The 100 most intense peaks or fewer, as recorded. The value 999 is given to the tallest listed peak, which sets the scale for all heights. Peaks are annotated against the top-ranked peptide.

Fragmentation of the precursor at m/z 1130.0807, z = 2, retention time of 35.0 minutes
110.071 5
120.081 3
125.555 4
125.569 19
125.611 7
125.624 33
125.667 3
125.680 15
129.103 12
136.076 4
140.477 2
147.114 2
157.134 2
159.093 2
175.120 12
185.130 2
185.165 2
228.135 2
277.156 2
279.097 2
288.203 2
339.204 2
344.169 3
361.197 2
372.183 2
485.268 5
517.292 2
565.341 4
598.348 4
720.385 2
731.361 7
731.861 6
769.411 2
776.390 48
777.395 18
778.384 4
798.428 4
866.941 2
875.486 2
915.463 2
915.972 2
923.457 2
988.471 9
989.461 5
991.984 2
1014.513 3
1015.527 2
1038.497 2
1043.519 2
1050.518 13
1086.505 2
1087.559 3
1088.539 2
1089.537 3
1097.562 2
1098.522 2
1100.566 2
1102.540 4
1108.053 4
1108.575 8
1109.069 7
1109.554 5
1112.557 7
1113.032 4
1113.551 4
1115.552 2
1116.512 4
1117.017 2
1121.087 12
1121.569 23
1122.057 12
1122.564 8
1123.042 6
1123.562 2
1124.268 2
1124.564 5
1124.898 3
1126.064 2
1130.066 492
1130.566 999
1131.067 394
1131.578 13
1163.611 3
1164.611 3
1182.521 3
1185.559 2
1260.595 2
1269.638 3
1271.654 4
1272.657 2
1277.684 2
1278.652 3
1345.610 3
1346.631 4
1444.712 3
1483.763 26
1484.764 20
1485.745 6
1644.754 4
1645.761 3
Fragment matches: 175.120 [y(1)] | 361.197 [y(2)] | 517.292 [y(4)] | 776.390 [y(7)] | 988.471 [y(9)] | 731.361 [y(13)^2] | 923.457 [y(17)^2] | 185.130 [b(2)] | 485.268 [b(6)] | 598.348 [b(7)] | 798.428 [b(9)] | 1271.654 [b(13)] | 1483.763 [b(15)] | 344.169 [y(2)-17] | 1345.610 [y(12)-17] | 1444.712 [y(13)-17] | 1644.754 [y(15)-17] | 1097.562 [b(12)-18] | 157.134 [a(2)] | 1121.087 [precursor-18^2] | 1121.569 [precursor-17^2] | 228.135 [internal AGV] | 159.093 [imm(W)] | 731.861 [y(13)^2 isotope] | 777.395 [y(7) isotope] | 1272.657 [b(13) isotope] | 1484.764 [b(15) isotope] | 1645.761 [y(15)-17 isotope]
Sequence: ALTGAALAEVSMRPDGMAGVWR
Estimated probability: 0.99
Could also be: n/a
Formula: C97H159N29O29S2
Error: +7.5 ppm
Bonds covered: 10 of 21
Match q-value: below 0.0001
Protein match: Lipoprotein, putative (DVU_1366, Q72CB7)
Organism: Nitratidesulfovibrio vulgaris
Measured neutral mass: 2258.147 Da
Stretches of unproven order: A1-L2, T3-A5, A8-E9, V10-R13, P14-D15, G16-A18, G19-V20

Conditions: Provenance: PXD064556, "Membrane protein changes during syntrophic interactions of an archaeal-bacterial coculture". Organisms in this study: Nitratidesulfovibrio vulgaris str. Hildenborough and Methanococcus maripaludis S2. Conditions of this sample: material: whole cells; medium: CCMA medium, anaerobic, 37 °C; time: stationary phase. Enzyme used for proteolysis: trypsin. Spectra were recorded on Orbitrap Exploris 480 using HCD fragmentation.